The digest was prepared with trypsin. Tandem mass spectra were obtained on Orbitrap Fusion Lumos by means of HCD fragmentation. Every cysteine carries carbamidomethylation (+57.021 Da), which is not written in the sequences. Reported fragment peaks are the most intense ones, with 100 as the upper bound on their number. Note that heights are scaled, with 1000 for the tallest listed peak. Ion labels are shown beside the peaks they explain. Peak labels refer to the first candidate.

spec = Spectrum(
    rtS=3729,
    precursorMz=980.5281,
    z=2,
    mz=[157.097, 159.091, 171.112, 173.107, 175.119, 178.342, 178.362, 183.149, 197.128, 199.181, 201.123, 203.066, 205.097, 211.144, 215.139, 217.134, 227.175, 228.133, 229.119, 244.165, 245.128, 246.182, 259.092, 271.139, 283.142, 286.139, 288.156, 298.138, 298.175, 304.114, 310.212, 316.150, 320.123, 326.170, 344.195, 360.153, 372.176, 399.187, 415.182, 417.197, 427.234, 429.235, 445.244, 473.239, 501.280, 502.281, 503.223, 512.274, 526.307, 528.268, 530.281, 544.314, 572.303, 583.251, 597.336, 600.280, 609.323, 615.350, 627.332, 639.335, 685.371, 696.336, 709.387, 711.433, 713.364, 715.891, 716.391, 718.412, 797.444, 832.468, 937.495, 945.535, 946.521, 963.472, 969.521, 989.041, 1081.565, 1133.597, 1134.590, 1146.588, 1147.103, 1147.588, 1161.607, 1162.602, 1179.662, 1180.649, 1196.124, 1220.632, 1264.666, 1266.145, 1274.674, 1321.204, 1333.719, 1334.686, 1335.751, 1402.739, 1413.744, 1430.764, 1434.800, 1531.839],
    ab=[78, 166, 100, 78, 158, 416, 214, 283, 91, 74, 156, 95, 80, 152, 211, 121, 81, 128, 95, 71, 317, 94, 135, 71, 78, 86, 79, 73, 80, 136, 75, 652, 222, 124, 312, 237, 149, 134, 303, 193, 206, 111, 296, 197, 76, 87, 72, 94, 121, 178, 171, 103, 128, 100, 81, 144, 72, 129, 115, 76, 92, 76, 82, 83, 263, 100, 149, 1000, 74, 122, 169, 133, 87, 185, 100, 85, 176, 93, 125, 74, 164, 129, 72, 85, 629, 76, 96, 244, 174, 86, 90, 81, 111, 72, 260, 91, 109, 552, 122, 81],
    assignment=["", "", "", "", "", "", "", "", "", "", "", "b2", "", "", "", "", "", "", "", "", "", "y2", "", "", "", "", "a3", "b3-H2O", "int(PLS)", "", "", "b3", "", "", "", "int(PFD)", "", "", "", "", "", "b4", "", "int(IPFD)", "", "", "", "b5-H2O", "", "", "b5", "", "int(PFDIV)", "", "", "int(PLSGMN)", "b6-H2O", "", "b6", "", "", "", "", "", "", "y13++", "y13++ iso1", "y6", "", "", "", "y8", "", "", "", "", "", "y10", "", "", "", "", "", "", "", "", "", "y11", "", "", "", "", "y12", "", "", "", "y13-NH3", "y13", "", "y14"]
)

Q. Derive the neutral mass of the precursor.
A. 1959.042 Da, which is the difference m/z − 1.00728 multiplied by 2.

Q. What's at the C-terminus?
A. Lysine, i.e. K.

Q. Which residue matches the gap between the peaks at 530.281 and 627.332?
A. The spacing of 97.051 matches proline (P), whose residue mass is 97.053.

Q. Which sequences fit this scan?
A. SDILTPLSGMNIPFDIVK - confident